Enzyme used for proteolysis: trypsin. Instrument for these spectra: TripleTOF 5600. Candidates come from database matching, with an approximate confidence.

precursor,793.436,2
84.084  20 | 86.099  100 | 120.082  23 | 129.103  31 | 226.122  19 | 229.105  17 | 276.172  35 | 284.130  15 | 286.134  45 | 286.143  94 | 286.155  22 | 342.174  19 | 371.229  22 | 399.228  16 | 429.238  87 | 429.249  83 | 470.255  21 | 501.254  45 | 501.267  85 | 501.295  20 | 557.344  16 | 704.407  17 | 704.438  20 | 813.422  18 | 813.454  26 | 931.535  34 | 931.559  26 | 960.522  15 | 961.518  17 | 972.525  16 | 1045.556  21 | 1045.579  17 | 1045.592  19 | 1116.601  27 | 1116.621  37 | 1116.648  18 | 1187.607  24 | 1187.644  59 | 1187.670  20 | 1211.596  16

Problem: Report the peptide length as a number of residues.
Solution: The peptide is 16 residues long.

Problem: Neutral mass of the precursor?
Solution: Mass (neutral) 1584.857 Da, computed as (m/z − 1.00728) × 2.

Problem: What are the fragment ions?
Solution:
429.25	y4
557.34	y5
704.41	y6
931.54	y9
1045.58	y10
1116.62	y11
1187.64	y12
286.14	b3
399.23	b4
470.26	b5
129.10	y1-H2O
371.23	a4
276.17	int(FK)
86.10	Imm-L/I
120.08	Imm-F

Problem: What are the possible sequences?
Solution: GDLLAANGGIFKPQGK [high]